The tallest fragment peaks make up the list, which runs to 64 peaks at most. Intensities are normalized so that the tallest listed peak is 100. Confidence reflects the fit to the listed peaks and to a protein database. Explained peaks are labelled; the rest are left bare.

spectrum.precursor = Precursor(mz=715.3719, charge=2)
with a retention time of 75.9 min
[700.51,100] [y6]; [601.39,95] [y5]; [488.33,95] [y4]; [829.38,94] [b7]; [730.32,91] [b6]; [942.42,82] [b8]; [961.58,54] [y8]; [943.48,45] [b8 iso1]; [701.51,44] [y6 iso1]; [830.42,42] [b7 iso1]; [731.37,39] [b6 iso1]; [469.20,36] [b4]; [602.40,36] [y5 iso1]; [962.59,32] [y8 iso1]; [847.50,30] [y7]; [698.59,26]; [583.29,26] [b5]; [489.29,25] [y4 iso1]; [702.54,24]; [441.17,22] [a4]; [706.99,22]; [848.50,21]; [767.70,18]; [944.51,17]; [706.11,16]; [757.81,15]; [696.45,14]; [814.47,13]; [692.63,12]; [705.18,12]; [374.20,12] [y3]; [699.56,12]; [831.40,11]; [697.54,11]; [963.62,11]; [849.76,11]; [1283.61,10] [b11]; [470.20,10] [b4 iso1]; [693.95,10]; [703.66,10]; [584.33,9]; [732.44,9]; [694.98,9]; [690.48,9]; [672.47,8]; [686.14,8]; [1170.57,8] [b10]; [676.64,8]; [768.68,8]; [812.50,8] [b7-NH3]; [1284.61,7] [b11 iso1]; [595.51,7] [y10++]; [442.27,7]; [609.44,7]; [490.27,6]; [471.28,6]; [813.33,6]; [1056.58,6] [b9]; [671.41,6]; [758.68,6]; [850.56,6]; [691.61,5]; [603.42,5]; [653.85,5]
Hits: {"[Gln->pyro-Glu]-QEDINFVINNLK": "very strong"}
Mods: cyclisation to pyroglutamate on the N-terminus | Formula: C64H100N16O21 | Matched intensity: 72% | Backbone bonds with an ion: 9 of 11 | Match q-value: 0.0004 | Neutral mass: 1428.729 Da | Order taken from the database: Q1-E2, D3-I4

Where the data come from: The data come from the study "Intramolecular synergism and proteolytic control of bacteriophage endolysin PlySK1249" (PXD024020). Species listed for the study: Streptococcus agalactiae FSL S3-026 and Streptococcus dysgalactiae subsp. equisimilis SK1249. The protein sample was treated with trypsin for digestion. Fragment m/z values are accurate only to about 0.5.